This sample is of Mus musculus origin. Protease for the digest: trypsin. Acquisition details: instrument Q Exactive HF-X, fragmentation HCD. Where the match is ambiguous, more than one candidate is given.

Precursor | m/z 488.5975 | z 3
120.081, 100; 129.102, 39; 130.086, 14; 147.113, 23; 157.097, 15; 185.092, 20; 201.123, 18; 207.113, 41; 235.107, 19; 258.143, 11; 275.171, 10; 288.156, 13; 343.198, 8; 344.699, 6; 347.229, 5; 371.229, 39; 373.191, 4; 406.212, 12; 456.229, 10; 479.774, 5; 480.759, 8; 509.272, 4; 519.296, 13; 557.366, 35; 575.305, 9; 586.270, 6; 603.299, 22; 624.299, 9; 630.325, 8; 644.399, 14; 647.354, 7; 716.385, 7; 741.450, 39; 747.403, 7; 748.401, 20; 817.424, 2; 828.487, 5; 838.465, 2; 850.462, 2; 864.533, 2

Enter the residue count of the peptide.
12 residues.

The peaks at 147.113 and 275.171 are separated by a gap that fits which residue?
The spacing of 128.058 matches glutamine (Q), whose residue mass is 128.059.

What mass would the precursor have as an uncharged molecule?
1462.771 Da [(m/z − 1.00728) × 3].

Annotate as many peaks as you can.
immonium F at 120.081, y1-H2O at 129.102, y1-NH3 at 130.086, y1 at 147.113, y2-NH3 at 258.143, y2 at 275.171, internal LTQ at 343.198, internal QLM at 373.191, y3 at 406.212, b4 at 456.229, y4 at 519.296, a5 at 575.305, b5-NH3 at 586.270, b5 at 603.299, y5-NH3 at 630.325, y5 at 647.354, b6 at 716.385, y6 at 748.401, b7 at 817.424

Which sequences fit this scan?
NGRQFLTQLMQK
P(correct): 99%
Probably mixed in: FSPSPLSIK (2+), giving b2 at 235.107, y3 at 347.229, y5 at 557.366, y6 at 644.399, y7 at 741.450, y8 at 828.487